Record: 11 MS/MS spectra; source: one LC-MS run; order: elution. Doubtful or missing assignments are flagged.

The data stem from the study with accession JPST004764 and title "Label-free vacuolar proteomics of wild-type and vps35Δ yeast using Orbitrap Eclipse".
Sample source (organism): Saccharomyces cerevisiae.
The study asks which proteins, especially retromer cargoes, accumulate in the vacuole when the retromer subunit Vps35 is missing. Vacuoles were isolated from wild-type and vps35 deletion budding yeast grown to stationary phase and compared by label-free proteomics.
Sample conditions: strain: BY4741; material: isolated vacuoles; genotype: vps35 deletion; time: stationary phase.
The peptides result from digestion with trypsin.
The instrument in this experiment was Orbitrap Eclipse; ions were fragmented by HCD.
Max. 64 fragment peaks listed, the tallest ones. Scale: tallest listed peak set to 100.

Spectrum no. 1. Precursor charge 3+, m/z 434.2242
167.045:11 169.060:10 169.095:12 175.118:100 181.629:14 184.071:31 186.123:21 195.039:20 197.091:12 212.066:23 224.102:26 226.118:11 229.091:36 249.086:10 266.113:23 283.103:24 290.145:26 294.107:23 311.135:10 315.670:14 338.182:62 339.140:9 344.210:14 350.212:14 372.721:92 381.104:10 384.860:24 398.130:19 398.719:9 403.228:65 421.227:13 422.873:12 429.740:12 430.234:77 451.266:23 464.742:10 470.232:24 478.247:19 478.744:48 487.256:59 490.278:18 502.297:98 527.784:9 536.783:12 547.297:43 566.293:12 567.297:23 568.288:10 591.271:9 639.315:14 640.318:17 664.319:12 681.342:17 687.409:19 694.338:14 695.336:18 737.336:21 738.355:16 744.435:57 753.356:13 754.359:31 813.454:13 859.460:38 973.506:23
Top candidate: no confident match

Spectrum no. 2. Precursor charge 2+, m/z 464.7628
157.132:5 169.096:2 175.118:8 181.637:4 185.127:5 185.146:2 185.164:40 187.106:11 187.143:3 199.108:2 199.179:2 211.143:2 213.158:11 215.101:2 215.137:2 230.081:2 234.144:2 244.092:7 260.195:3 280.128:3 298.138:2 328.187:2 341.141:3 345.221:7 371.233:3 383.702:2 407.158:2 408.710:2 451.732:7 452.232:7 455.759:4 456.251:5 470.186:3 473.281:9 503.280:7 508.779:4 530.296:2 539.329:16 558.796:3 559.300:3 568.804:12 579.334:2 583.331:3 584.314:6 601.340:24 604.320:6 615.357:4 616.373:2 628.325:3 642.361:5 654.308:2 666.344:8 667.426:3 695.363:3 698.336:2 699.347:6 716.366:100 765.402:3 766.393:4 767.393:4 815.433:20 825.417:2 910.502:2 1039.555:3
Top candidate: LVDQQGLR, probability 99%
Peak labels: {"y1": 175.118, "y3": 345.221, "y4": 473.281, "y5": 601.340, "y6": 716.366, "y7": 815.433, "b2": 213.158, "b3": 328.187, "b4": 456.251, "y6-NH3": 699.347, "a2": 185.164, "p-H2O++": 455.759, "internal-VD-CO": 187.106, "internal-VD": 215.101, "internal-DQ": 244.092}

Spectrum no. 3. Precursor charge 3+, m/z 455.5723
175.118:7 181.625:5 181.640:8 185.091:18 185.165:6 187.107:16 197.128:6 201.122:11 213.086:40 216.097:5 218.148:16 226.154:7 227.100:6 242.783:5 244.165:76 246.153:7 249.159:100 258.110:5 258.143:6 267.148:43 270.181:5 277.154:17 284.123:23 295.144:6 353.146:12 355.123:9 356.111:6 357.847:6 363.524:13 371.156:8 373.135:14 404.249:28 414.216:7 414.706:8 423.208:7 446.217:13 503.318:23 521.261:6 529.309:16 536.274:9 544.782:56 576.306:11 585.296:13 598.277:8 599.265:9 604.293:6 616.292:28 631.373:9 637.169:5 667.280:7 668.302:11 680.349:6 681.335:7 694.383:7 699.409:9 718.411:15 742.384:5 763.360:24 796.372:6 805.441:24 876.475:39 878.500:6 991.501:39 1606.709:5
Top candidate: YLPDASSQVK(cm)AK, probability 70%
Peak labels: {"y2": 218.148, "y3": 404.249, "y4": 503.318, "y5": 631.373, "y6": 718.411, "y7": 805.441, "y8": 876.475, "y9": 991.501, "y10++": 544.782, "y10+++": 363.524, "b2": 277.154, "y2-NH3": 201.122, "y10-NH3++": 536.274, "a2": 249.159, "internal-PDA": 284.123, "internal-PDAS": 371.156}

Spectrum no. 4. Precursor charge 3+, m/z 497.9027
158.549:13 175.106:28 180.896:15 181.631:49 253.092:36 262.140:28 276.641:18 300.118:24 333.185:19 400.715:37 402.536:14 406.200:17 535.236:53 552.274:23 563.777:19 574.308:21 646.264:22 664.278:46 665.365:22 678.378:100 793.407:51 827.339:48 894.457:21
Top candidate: HDIK(cm)LYEGDTDK, probability 75%
Peak labels: {"y2": 262.140, "y5": 535.236, "y6": 664.278, "y7": 827.339, "y9++": 563.777, "b2": 253.092, "b4": 552.274, "b4++": 276.641, "b5": 665.365, "b5++": 333.185, "y6-H2O": 646.264, "b6-NH3++": 406.200}

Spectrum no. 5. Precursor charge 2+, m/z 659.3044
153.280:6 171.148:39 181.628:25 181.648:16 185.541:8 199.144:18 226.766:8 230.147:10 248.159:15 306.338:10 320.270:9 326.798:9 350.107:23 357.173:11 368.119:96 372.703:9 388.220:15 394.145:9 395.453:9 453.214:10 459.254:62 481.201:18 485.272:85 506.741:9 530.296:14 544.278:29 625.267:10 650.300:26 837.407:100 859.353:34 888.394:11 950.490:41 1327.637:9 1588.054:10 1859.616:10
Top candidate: DDHLGSYAPNTK, probability 99%
Peak labels: {"y2": 248.159, "y4": 459.254, "y5": 530.296, "y8": 837.407, "y9": 950.490, "y10++": 544.278, "b3": 368.119, "b4": 481.201, "b8": 859.353, "y2-H2O": 230.147, "b3-H2O": 350.107, "p-H2O++": 650.300}

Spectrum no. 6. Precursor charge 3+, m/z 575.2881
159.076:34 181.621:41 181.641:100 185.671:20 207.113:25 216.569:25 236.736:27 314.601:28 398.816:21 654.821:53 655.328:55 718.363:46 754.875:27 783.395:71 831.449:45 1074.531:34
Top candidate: SASGLPHNEIAAQIC(cam)R, probability 90%
Peak labels: {"y6": 718.363, "y7": 831.449, "y9": 1074.531, "y11++": 654.821, "y14++": 783.395, "b2": 159.076, "y11++ isotope": 655.328}

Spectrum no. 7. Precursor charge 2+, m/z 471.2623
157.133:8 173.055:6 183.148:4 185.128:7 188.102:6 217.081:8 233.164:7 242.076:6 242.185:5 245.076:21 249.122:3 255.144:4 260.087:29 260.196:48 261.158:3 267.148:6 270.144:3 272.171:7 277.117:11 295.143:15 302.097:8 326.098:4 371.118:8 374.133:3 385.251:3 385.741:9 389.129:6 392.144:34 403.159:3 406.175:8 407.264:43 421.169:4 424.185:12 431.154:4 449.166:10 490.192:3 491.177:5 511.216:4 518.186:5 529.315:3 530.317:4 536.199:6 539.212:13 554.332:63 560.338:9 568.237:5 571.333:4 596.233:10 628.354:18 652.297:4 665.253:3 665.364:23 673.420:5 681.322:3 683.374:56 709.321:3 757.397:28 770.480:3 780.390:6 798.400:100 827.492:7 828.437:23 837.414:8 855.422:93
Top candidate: IAEGWIPR, probability 90%
Peak labels: {"y2": 272.171, "y3": 385.251, "y4": 571.333, "y5": 628.354, "y6": 757.397, "y7": 828.437, "b2": 185.128, "y2-NH3": 255.144, "a2": 157.133}

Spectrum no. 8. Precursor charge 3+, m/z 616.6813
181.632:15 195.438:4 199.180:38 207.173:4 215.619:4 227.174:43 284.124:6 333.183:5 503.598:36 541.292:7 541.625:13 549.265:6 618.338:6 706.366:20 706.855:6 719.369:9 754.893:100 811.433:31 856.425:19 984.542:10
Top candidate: LILPGELAK(cam)HAVSEGTR, probability 35%
Peak labels: {"y3": 333.183, "y5": 549.265, "y7": 719.369, "y8": 856.425, "y13++": 706.366, "y14++": 754.893, "y14+++": 503.598, "y15++": 811.433, "y15+++": 541.292, "b2": 227.174, "a2": 199.180, "internal-PGE": 284.124}

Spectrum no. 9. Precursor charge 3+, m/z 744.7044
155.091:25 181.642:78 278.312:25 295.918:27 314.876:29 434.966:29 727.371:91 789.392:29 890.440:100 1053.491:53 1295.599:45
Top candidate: VRENIDPINQYTDEAIWR, probability 90%
Peak labels: {"y6": 789.392, "y7": 890.440, "y8": 1053.491, "y10": 1295.599, "b6": 727.371}

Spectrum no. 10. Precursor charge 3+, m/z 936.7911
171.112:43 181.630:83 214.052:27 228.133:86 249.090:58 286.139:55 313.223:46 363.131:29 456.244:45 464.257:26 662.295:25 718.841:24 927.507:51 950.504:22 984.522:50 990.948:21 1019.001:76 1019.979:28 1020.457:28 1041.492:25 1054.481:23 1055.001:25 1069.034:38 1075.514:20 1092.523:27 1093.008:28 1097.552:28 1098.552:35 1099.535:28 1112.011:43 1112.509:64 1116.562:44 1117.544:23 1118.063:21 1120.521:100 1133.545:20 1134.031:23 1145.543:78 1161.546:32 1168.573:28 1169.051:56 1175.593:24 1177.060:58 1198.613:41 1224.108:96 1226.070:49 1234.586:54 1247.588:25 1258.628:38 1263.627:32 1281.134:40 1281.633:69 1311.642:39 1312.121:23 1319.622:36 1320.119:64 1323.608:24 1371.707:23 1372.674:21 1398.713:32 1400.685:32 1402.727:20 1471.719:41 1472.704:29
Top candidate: AVGIDLGTTYSC(cam)VAHFSNDRVDIIAN, probability 90%
Peak labels: {"y10": 1116.562, "y11": 1263.627, "y12": 1400.685, "y13": 1471.719, "y17++": 990.948, "y18++": 1041.492, "y20++": 1120.521, "y21++": 1177.060, "y22++": 1234.586, "y24++": 1319.622, "b2": 171.112, "b3": 228.133, "b5": 456.244, "y10-H2O": 1098.552, "y10-NH3": 1099.535, "y20-NH3++": 1112.011, "y22-NH3++": 1226.070, "internal-GID": 286.139, "y20-NH3++ isotope": 1112.509, "y24++ isotope": 1320.119}

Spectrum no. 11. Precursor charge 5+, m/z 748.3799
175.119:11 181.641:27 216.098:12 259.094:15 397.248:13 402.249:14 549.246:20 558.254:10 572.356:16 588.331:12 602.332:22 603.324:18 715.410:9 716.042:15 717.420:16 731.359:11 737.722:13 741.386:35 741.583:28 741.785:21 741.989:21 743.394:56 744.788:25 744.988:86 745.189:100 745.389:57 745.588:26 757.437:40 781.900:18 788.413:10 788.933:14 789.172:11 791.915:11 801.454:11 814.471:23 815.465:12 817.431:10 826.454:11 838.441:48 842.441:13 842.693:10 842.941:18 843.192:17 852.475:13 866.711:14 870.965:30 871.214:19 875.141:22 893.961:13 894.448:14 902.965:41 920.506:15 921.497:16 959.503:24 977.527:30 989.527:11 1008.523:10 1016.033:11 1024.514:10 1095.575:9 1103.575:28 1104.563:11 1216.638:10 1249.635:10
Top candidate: EEITDKFN(deam)HFTEERDDIAILLINQHIAENIR, probability 75%; EEITDKFNHFTEERDDIAILLIN(deam)QHIAENIR, probability 10%
Peak labels, assuming the first: {"y1": 175.119, "y3": 402.249, "y5": 602.332, "y6": 715.410, "y7": 852.475, "y12++": 717.420, "y22+++": 875.141, "b2": 259.094, "b9++": 558.254, "b25+++": 1008.523, "b9-H2O++": 549.246, "p-H2O^5": 744.788, "p-NH3^5": 744.988, "p-NH3^5 isotope": 745.189, "p-NH3^5 2nd isotope": 745.389, "p-NH3^5 3rd isotope": 745.588}